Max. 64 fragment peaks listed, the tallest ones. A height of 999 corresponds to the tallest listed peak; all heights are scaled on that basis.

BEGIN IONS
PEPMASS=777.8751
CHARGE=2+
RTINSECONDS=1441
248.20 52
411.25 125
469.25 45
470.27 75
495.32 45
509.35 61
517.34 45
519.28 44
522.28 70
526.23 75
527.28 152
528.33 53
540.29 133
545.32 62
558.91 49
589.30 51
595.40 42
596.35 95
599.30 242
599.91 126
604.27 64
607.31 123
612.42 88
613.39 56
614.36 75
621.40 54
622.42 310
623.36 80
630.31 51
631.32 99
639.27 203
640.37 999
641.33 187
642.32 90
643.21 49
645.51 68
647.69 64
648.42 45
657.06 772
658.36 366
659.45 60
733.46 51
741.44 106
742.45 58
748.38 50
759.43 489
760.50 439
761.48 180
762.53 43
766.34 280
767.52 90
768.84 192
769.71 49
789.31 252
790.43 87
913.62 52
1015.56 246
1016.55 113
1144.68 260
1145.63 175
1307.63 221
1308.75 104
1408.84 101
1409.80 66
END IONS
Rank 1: LEDRQFPEEYTK
Confidence: secure, 99%
Other candidates: none in contention
PTMs: none
Intensity explained: 40%
Bond coverage: 7 of 11
Taxon: Bacillus subtilis
Precursor neutral mass: 1553.736 Da
Cleavage: one end was not made by the enzyme
Residues the ladder does not order: L1-E2, R4-Q5, P7-E8, T11-K12
Marked peaks:
y2: 248.20
y3: 411.25
y4-H2O: 522.28
y4: 540.29
y9++: 599.30
a5: 614.36
b5: 642.32
b5 13C: 643.21
y10++: 657.06
y6-H2O: 748.38
y6: 766.34
y6 13C: 767.52
precursor-H2O++: 768.84
b6: 789.31
b6 13C: 790.43
b8: 1015.56
b8 13C: 1016.55
b9: 1144.68
b9 13C: 1145.63
b10: 1307.63
b10 13C: 1308.75

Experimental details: Organism of origin: Bacillus subtilis subsp. subtilis str. 168. The sample was digested using trypsin. The experiment used CID for fragmentation. MS2 resolution: low (0.5 m/z tolerance).